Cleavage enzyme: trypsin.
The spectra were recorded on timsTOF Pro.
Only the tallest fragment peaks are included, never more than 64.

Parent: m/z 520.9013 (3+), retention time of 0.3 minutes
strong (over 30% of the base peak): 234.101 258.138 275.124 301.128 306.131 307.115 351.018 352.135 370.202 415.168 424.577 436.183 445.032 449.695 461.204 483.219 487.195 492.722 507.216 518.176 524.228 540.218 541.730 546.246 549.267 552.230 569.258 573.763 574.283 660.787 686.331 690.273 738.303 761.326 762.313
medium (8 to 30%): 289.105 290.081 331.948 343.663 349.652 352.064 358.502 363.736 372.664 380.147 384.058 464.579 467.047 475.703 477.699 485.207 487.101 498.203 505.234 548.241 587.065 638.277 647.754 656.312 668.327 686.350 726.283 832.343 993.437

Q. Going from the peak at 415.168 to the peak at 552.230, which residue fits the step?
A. The two peaks differ by 137.062; this matches histidine (H), residue mass 137.059.

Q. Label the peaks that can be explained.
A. 436.183 -> y(3) | 549.267 -> y(4) | 686.331 -> y(5) | 343.663 -> y(5)²⁺ | 505.234 -> y(7)²⁺ | 573.763 -> y(8)²⁺ | 415.168 -> b(3) | 552.230 -> b(4) | 738.303 -> b(5) | 258.138 -> y(2)-H2O | 234.101 -> b(2)-H2O | 498.203 -> b(7)-NH3²⁺ | 461.204 -> int. HWH | 540.218 -> int. HLC(+57.02)E | 574.283 -> int. WHHL

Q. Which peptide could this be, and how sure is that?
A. NHYHWHHLC(+57.02)EK
How sure: very strong
Lower-ranked matches: none close

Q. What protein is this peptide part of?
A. Mucin-19-like (LOC122146950, A0A9Q9YMS7, Cyprinus carpio), residues 2089 to 2099 (not unique: other genes encoding it, 1).